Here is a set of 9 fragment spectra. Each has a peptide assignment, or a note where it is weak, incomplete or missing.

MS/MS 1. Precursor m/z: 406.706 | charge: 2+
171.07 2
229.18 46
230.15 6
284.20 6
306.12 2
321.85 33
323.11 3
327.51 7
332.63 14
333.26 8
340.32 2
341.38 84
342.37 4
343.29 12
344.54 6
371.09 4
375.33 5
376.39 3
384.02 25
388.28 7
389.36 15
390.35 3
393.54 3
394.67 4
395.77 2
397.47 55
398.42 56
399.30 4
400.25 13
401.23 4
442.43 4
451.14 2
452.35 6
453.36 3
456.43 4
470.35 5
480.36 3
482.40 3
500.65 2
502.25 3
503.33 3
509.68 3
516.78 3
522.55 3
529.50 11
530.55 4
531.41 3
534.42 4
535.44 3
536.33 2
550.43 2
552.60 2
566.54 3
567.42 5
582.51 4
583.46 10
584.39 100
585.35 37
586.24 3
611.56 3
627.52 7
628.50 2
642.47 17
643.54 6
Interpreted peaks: nothing assigned
Leading candidate: none found

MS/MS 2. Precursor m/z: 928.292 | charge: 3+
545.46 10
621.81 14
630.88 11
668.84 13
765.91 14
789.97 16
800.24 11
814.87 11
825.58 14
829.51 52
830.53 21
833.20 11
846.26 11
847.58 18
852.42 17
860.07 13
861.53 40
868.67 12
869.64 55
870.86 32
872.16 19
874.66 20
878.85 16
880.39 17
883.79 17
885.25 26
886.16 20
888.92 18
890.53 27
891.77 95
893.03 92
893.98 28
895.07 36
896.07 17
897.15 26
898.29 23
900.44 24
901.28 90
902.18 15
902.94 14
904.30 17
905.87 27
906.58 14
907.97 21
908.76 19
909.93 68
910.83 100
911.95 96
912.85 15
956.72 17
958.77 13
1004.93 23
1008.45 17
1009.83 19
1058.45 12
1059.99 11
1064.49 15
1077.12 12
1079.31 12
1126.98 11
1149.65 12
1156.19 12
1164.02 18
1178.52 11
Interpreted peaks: nothing assigned
Leading candidate: no peptide assigned

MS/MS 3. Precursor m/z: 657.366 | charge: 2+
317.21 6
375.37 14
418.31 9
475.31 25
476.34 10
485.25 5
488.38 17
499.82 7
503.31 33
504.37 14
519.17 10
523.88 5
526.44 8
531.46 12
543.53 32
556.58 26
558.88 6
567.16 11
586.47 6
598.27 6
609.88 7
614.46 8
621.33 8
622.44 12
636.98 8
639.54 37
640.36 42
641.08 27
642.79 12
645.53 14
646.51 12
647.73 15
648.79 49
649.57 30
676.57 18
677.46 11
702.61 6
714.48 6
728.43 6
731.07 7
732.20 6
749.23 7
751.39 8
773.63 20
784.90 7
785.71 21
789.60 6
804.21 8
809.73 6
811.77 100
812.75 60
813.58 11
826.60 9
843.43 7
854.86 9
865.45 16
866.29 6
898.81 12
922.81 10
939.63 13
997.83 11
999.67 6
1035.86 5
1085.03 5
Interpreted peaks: 375.37 (y3 +ISR); 488.38 (y4 +L); 714.48 (y6 +LL); 811.77 (y7 +P); 997.83 (y8 +W); 556.58 (y9^2 +N); 317.21 (b3 +DSN); 503.31 (b4 +W); 826.60 (b7 +PLL); 939.63 (b8 +L); 485.25 (b4-H2O); 475.31 (a4); 648.79 (precursor-H2O^2); 504.37 (b4 13C); 812.75 (y7 13C)
Leading candidate: DSNWPLLLISR, probability 0.75

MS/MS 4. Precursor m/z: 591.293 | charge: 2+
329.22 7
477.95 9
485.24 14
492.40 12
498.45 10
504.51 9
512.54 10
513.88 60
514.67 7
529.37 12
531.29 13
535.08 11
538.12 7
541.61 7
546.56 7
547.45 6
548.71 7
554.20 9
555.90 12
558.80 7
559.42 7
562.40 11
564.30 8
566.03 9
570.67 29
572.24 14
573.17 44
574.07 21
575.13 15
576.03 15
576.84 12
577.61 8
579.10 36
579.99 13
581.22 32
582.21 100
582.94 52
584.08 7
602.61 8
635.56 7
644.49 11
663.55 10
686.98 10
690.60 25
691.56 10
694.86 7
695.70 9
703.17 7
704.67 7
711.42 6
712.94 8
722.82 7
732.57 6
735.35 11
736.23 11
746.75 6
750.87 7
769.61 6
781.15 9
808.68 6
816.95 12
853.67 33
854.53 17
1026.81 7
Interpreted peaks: 690.60 (y6); 853.67 (y7 +Y); 498.45 (y9^2 +AA); 555.90 (y10^2 +D); 329.22 (b4); 492.40 (b5 +Y); 582.21 (precursor-H2O^2); 691.56 (y6 13C); 854.53 (y7 13C)
Leading candidate: ADAAYTSDVLR, probability 0.30

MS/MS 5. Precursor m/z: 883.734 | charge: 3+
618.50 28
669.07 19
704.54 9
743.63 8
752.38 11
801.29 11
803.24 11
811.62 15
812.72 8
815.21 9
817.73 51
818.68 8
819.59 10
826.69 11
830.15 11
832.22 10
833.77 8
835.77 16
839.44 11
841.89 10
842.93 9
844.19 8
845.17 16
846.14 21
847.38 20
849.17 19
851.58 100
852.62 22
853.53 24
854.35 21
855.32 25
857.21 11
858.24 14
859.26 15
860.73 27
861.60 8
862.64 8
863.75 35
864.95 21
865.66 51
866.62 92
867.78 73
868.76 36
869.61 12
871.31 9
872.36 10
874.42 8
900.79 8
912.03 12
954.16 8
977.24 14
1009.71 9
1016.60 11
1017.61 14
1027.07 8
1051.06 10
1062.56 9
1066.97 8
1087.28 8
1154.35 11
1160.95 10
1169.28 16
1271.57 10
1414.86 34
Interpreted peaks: nothing assigned
Leading candidate: unidentified

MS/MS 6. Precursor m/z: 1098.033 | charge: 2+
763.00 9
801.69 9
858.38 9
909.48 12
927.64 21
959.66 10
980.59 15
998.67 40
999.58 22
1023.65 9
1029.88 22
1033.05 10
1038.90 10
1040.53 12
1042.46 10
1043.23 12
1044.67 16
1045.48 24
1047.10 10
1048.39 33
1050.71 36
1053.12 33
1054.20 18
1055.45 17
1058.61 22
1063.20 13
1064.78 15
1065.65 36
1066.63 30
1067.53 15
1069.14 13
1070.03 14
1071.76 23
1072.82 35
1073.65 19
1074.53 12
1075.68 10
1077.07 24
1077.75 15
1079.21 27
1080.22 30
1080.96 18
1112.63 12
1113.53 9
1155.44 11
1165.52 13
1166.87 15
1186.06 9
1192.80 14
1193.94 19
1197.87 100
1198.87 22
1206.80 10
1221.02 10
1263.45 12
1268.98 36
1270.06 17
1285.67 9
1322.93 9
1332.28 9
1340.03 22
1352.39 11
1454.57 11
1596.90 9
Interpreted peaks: nothing assigned
Leading candidate: none found

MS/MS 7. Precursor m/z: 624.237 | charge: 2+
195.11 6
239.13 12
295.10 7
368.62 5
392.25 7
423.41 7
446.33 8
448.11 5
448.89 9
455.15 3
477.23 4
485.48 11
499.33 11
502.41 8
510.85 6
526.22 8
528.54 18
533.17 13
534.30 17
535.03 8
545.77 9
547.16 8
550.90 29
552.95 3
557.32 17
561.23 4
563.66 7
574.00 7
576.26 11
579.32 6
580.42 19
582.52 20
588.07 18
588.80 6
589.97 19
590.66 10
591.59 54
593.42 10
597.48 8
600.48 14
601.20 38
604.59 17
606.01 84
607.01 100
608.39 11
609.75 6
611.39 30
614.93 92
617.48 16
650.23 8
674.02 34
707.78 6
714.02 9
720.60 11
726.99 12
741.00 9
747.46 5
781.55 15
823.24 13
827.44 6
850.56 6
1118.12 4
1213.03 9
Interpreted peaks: nothing assigned
Leading candidate: no peptide assigned

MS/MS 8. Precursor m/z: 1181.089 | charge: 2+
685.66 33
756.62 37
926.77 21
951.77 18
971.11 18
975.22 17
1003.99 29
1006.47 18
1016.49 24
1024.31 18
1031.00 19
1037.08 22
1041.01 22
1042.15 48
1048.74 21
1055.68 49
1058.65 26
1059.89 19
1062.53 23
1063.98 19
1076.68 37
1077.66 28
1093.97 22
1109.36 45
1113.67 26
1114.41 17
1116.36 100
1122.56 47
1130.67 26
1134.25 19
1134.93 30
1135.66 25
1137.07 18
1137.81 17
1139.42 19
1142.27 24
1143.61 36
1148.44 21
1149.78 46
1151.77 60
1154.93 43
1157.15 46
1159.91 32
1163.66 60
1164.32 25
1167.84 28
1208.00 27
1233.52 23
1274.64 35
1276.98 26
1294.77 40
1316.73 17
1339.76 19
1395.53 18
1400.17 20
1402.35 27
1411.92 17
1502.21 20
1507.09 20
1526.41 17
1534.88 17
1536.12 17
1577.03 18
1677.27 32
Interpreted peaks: nothing assigned
Leading candidate: none found

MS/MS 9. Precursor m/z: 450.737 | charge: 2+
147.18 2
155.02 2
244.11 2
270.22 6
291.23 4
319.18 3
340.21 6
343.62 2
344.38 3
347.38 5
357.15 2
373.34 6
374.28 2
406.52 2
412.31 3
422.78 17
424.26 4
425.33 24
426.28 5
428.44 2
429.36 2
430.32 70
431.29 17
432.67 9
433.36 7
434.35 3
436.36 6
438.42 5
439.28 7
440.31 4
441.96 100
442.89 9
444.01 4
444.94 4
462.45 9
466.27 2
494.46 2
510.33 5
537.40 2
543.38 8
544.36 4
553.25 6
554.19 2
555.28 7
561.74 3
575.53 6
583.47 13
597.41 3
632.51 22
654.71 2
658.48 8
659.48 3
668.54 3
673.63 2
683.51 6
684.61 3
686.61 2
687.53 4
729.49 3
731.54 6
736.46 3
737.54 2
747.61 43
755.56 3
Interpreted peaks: 147.18 (y1 +K); 373.34 (y3 +PE); 430.32 (y4 +G); 543.38 (y5 +L); 658.48 (y6 +D); 412.31 (y4-H2O); 340.21 (b3-H2O); 510.33 (b5-H2O); 736.46 (b7-H2O); 441.96 (precursor-H2O^2); 431.29 (y4 13C); 659.48 (y6 13C)
Leading candidate: ELDLGPEK, probability 0.70

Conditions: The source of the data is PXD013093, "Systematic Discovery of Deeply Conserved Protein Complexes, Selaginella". The sample derives from Selaginella moellendorffii. Cleavage enzyme: trypsin. MS used: Orbitrap Fusion Lumos. The fragment scans are low resolution (about ±0.5 m/z).